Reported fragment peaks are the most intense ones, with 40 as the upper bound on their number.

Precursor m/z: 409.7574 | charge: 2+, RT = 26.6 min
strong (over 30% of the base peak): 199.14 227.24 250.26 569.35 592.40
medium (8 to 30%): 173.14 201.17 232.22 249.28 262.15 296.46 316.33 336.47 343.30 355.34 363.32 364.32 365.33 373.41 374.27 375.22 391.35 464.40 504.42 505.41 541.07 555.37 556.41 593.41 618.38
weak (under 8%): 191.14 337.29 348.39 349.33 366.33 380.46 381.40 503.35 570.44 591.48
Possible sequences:
* ILQVDPK[+6.0201] | 0.95
Modified residues: a heavy SILAC label on K7
Calculated mass: 817.5005 Da
Precursor error: -0.3 ppm
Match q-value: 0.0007
Protein: Serine/threonine-protein kinase HRK1 (HRK1, Q08732)
Position in protein: 702-708
Stretches of unproven order: P6-K7
Labelled peaks: 199.14 (a2) | 227.24 (b2) | 232.22 (y2-H2O) | 250.26 (y2) | 348.39 (y3-NH3) | 355.34 (b3) | 365.33 (y3) | 464.40 (y4) | 569.35 (b5) | 570.44 (b5 13C) | 592.40 (y5) | 593.41 (y5 13C)

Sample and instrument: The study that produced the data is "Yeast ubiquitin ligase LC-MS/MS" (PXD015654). The sample material stems from Saccharomyces cerevisiae. Experimental condition: material: cells; medium: synthetic complete medium (SILAC light/heavy); time: early logarithmic phase. Enzymatic digestion was performed using trypsin. Instrument and fragmentation method: LTQ Orbitrap Velos, CID. Fragment m/z values are accurate only to about 0.5.